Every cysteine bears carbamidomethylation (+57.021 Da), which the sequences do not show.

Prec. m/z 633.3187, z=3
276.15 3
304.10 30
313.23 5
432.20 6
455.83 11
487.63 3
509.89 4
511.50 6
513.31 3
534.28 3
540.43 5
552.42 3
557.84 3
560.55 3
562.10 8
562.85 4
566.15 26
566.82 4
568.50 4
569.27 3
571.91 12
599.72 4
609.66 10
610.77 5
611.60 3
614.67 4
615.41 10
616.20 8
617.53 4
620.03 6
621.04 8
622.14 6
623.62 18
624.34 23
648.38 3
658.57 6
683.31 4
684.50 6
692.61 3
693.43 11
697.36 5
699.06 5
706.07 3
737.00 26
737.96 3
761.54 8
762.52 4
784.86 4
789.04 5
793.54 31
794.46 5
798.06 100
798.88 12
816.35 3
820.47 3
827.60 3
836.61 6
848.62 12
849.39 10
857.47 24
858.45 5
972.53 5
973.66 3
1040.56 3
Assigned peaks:
| m/z | ion |
|---|---|
| 304.10 | y2+ |
| 313.23 | b3+ |
| 513.31 | b5+ |
| 566.15 | y14-H2O+++ |
| 571.91 | y14+++ |
| 609.66 | y15+++ |
| 620.03 | y10++ |
| 693.43 | y11++ |
| 737.00 | y12++ |
| 761.54 | y6+ |
| 762.52 | y6+ isotope |
| 793.54 | y13++ |
| 798.06 | b14++ |
| 848.62 | y14-H2O++ |
| 857.47 | y14++ |
| 1040.56 | b9+ |
ID: ALQLSFDHKPNVEDER
Reliability: near certain, 99%
Mods: none; Calculated monoisotopic mass: 1896.9330 Da; Precursor error: +0.7 ppm; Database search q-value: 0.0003; From protein: protein-serine/threonine phosphatase (KP509_12G034500, A0A8T2TR18); Position in protein: 239-254; Observed mass: 1896.934 Da

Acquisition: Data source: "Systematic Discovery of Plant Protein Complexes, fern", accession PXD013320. The origin of the sample is Ceratopteris richardii. Native protein complexes of fern (Ceratopteris richardii) frond extract were separated by size exclusion chromatography to profile co-fractionating proteins. Runs are consecutive fractions of a single separation, with no treatment comparison. Sample conditions: run type: fraction series; material: frond extract; extract: native extract, size exclusion chromatography. Enzyme used for proteolysis: trypsin. The mass spectrometer was Orbitrap Fusion. Fragments were measured at unit resolution, so match them within 0.5 m/z.